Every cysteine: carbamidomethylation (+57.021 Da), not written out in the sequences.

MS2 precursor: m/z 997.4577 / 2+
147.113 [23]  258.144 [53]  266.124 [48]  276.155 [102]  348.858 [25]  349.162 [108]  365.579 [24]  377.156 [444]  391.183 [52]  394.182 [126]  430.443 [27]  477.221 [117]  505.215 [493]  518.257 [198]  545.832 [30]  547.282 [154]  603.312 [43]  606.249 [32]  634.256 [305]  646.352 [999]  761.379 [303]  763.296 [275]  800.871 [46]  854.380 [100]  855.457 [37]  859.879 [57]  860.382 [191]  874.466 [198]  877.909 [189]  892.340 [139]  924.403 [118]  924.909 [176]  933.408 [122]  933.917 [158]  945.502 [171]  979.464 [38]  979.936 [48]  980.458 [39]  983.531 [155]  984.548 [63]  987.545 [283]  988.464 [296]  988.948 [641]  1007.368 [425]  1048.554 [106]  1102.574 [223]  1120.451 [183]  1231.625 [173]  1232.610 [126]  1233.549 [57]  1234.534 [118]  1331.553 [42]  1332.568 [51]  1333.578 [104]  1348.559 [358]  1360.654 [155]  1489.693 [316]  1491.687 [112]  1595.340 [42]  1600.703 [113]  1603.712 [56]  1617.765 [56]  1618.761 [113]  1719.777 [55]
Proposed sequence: [Gln->pyro-Glu]-QQHQEEEDILDVRDEK
Match probability: 0.99
Modified residues: cyclisation to pyroglutamate on the N-terminus | Calculated mass: 1992.9025 Da | Precursor error: -0.8 ppm | Explained intensity: 72% | Cleavages seen: 14 of 15 | Source protein: G patch domain-containing protein 4 (GPATCH4, Q5T3I0) | Position in protein: 383-398 | Observed mass: 1992.901 Da | Order taken from the database: Q1-Q2
Assignments:
147.113 [23] [y(1)]  258.144 [53] [y(2)-H2O]  266.124 [48] [internal-QH]  276.155 [102] [y(2)]  348.858 [25] [n/a]  349.162 [108] [a(3)]  365.579 [24] [n/a]  377.156 [444] [b(3)]  391.183 [52] [y(3)]  394.182 [126] [internal-QHQ]  430.443 [27] [n/a]  477.221 [117] [a(4)]  505.215 [493] [b(4)]  518.257 [198] [n/a]  545.832 [30] [n/a]  547.282 [154] [y(4)]  603.312 [43] [n/a]  606.249 [32] [n/a]  634.256 [305] [b(5)]  646.352 [999] [y(5)]  761.379 [303] [y(6)]  763.296 [275] [b(6)]  800.871 [46] [y(13)-NH3++]  854.380 [100] [n/a]  855.457 [37] [n/a]  859.879 [57] [b(14)++]  860.382 [191] [n/a]  874.466 [198] [y(7)]  877.909 [189] [y(14)++]  892.340 [139] [b(7)]  924.403 [118] [b(15)++]  924.909 [176] [b(15)++ isotope]  933.408 [122] [n/a]  933.917 [158] [n/a]  945.502 [171] [n/a]  979.464 [38] [n/a]  979.936 [48] [n/a]  980.458 [39] [n/a]  983.531 [155] [n/a]  984.548 [63] [n/a]  987.545 [283] [y(8)]  988.464 [296] [n/a]  988.948 [641] [p-NH3++]  1007.368 [425] [b(8)]  1048.554 [106] [n/a]  1102.574 [223] [y(9)]  1120.451 [183] [b(9)]  1231.625 [173] [y(10)]  1232.610 [126] [n/a]  1233.549 [57] [b(10)]  1234.534 [118] [n/a]  1331.553 [42] [n/a]  1332.568 [51] [n/a]  1333.578 [104] [n/a]  1348.559 [358] [b(11)]  1360.654 [155] [y(11)]  1489.693 [316] [y(12)]  1491.687 [112] [n/a]  1595.340 [42] [n/a]  1600.703 [113] [n/a]  1603.712 [56] [n/a]  1617.765 [56] [y(13)]  1618.761 [113] [n/a]  1719.777 [55] [n/a]

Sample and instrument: The sample originates from Homo sapiens. Conditions of this sample: run type: fraction series; strain: MHCC97H; material: cells; health: hepatocellular carcinoma; method: Q Exactive, data-dependent LC-MS/MS; fraction: fraction 12. For these spectra the fragmentation method was HCD.